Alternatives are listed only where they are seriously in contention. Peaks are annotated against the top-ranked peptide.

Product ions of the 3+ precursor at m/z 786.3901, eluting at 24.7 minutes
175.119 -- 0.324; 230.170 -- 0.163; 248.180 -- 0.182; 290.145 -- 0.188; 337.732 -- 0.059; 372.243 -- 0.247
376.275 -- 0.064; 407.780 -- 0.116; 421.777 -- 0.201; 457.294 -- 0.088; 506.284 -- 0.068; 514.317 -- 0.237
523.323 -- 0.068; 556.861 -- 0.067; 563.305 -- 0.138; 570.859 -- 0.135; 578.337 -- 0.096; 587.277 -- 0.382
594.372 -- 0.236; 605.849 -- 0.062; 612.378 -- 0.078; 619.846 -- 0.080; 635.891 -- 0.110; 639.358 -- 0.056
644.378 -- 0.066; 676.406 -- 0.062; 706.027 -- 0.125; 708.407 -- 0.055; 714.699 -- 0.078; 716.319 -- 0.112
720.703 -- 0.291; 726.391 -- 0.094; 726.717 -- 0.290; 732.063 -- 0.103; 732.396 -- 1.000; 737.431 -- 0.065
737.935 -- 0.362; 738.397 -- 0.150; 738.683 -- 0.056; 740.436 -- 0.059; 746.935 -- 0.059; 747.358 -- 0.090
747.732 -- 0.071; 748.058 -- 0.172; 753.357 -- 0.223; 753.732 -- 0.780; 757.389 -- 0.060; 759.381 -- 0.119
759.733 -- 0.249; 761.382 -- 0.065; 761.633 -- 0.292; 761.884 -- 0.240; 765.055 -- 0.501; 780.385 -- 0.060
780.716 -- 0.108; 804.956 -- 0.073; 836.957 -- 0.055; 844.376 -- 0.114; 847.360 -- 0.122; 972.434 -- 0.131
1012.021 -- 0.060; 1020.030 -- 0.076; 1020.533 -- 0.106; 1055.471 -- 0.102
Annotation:
| m/z | ion |
|---|---|
| 175.119 | y1 +R |
| 290.145 | y2 +D |
| 587.277 | y5 +PAE |
| 716.319 | y6 +E |
| 844.376 | y7 +Q |
| 972.434 | y8 +Q |
| 337.732 | b2^2+ +(tmt)-SK(tmt) |
| 506.284 | b5^2+ +S(ph)VA |
| 563.305 | b6^2+ +N |
| 619.846 | b7^2+ +L |
| 757.389 | b9^2+ +M(ox)Q |
| 1055.471 | y9-CH4SO |
| 372.243 | b3-H3PO4^2+ |
| 421.777 | b4-H3PO4^2+ |
| 457.294 | b5-H3PO4^2+ |
| 514.317 | b6-H3PO4^2+ |
| 570.859 | b7-H3PO4^2+ |
| 644.378 | b8-H3PO4^2+ |
| 708.407 | b9-H3PO4^2+ |
| 836.957 | b11-H3PO4^2+ |
| 753.732 | prec-H3PO4^3+ |
| 765.055 | prec-CH4SO^3+ |
| 780.385 | prec-H2O^3+ |
| 780.716 | prec-NH3^3+ |
| 230.170 | intact tag |
Peptide candidates: {"(tmt)-SK(tmt)S(ph)VANLM(ox)QQEPAEDR": "favoured", "(tmt)-S(ph)K(tmt)SVANLM(ox)QQEPAEDR": "outside chance"}
The peaks do not settle the modification site.
Neutral mass: 2356.148 Da

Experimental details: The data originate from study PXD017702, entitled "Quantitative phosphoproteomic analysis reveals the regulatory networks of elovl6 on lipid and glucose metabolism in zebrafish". The origin of the sample is Danio rerio. The sample: material: liver; extract: IMAC phosphopeptide enrichment; tmt mix: wild type and elovl6 knockout livers. Digested with trypsin. Acquisition details: instrument Q Exactive Plus, fragmentation HCD.